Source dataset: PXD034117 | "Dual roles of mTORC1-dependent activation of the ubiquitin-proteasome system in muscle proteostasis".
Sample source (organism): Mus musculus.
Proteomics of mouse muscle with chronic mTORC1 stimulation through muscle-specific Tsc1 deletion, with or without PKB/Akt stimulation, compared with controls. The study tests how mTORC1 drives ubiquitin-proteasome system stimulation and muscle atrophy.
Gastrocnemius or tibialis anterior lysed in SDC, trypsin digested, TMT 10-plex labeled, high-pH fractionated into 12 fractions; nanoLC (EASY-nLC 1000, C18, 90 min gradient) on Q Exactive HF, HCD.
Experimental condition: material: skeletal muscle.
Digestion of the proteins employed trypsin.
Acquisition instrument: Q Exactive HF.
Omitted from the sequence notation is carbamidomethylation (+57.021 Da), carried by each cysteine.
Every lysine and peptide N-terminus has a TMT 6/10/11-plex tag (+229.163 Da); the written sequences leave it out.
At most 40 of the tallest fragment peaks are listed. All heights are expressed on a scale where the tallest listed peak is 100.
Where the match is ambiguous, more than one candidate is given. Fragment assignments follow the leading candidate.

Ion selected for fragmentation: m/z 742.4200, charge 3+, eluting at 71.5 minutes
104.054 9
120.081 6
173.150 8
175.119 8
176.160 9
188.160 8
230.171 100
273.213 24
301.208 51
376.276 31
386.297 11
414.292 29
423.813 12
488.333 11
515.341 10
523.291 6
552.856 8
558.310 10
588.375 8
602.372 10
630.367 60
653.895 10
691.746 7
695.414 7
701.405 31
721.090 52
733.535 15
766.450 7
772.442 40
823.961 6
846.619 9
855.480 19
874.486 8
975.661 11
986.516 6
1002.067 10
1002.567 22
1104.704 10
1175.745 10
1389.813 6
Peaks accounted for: {"Imm-M": 104.054, "cleaved tag": 230.171, "a(1)": 273.213, "b(1)": 301.208, "y(1)": 376.276, "a(2)": 386.297, "b(2)": 414.292, "y(3)^2": 423.813, "y(4)^2": 488.333, "b(3)": 515.341, "y(5)^2": 552.856, "y(6)^2": 588.375, "a(4)": 602.372, "b(4)": 630.367, "y(7)^2": 653.895, "b(5)": 701.405, "precursor-CH4SO^3": 721.090, "y(2)": 733.535, "b(6)": 772.442, "y(3)": 846.619, "b(7)-CH4SO": 855.480, "y(4)": 975.661, "b(8)-CH4SO": 986.516, "y(5)": 1104.704, "y(6)": 1175.745, "y(8)-CH4SO": 1389.813}
Proposed peptide: AITDAAM(+15.99)MAEELKK - 0.75; alternatively AITDAAMM(+15.99)AEELKK - 0.15
Neutral mass: 2224.238 Da